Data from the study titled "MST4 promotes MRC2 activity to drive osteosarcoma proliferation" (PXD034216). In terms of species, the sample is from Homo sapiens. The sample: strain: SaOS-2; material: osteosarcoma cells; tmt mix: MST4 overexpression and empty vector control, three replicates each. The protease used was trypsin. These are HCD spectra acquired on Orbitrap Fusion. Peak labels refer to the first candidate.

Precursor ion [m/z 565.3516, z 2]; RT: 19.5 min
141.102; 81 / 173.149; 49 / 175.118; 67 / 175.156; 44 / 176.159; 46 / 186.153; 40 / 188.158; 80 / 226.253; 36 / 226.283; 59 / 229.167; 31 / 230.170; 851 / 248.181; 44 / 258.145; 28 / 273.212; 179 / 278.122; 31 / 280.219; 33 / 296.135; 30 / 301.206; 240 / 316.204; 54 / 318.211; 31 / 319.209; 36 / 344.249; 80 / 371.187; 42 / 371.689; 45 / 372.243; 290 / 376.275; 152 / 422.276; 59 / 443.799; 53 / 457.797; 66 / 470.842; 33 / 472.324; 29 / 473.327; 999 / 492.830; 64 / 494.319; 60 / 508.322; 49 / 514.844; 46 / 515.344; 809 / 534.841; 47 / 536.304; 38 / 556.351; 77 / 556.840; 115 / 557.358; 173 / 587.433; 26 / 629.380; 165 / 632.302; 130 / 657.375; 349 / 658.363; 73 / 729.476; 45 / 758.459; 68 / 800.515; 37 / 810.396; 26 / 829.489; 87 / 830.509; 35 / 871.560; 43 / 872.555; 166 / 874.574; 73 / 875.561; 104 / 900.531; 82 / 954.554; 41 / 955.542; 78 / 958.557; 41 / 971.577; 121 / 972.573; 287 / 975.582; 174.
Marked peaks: y1 = 376.275, y2 = 473.327, y5 = 758.459, y6 = 829.489, b1 = 301.206, b2 = 372.243, b5 = 657.375, a1 = 273.212, a2 = 344.249, a5 = 629.380, p-H2O++ = 556.351, p-NH3++ = 556.840, tag ion = 230.170
Likeliest peptide: [TMT6plex]-AASPTPK[TMT6plex], probability 75%
Neutral mass: 1128.689 Da